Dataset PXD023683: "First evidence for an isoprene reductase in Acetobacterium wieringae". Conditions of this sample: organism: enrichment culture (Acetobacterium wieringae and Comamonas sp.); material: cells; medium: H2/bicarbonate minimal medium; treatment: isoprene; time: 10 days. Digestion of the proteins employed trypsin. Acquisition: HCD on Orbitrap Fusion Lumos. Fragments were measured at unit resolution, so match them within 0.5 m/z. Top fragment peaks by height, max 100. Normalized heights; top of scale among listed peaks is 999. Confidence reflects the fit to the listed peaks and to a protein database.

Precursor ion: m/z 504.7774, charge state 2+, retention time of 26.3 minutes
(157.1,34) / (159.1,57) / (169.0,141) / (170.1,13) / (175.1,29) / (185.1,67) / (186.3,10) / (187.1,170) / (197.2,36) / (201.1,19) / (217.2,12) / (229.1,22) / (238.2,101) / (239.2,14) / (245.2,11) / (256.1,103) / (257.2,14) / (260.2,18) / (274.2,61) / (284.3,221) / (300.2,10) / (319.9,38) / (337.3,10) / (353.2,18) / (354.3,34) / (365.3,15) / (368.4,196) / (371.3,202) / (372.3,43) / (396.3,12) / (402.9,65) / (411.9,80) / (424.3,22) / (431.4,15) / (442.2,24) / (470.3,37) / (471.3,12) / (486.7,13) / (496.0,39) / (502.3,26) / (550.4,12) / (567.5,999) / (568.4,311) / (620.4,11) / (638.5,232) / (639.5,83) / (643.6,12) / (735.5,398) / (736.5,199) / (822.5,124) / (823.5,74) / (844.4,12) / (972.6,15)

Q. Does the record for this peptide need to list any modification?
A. No modification to report.

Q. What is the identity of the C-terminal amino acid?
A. The residue is arginine (R).

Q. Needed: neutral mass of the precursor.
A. By the relation M = (m/z − 1.00728) × 2, M is 1007.540 Da.

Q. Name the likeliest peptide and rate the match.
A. GESPAPVPVR
Estimated probability: 0.99

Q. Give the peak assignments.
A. 157.1 = y1-H2O, 159.1 = a2, 169.0 = b2-H2O, 175.1 = y1, 187.1 = b2, 256.1 = b3-H2O, 284.3 = y5++, 319.9 = y6++, 354.3 = y3-NH3, 368.4 = y7++, 371.3 = b4 or y3, 402.9 = y8-H2O++, 411.9 = y8++, 424.3 = b5-H2O, 442.2 = b5, 470.3 = y4, 471.3 = y4 isotope, 496.0 = prec-H2O++, 567.5 = y5, 568.4 = y5 isotope, 638.5 = y6, 639.5 = y6 isotope, 735.5 = y7, 736.5 = y7 isotope, 822.5 = y8, 823.5 = y8 isotope

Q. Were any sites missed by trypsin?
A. Count: 0.

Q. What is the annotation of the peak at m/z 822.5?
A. The peak at m/z 822.5 is the ion y8, which here means the last 8 residues (SPAPVPVR), charge 1+.

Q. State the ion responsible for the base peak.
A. The ion observed at m/z 567.5 is y5. It represents the last 5 residues (PVPVR), charge 1+.